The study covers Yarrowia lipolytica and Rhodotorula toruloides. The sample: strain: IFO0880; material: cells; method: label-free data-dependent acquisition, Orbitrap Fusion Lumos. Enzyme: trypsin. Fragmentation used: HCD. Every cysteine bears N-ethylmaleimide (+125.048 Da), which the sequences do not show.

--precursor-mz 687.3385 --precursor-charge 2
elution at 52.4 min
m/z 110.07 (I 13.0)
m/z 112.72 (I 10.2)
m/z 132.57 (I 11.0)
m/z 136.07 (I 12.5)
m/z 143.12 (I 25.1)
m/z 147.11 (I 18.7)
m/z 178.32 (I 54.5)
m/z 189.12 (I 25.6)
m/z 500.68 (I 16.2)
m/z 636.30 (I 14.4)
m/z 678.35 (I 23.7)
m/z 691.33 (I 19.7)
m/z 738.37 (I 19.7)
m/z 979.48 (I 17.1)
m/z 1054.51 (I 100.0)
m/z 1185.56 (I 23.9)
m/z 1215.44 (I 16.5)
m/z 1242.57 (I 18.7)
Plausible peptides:
#1 ISGHTLETTGGMGI (80%)
Neutral mass: 1372.662 Da
Explained peaks:
110.07	immonium H
189.12	y_2
636.30	y_7
678.35	p-H2O++
738.37	b_7
979.48	y_10
1054.51	b_11
1185.56	b_12
1242.57	b_13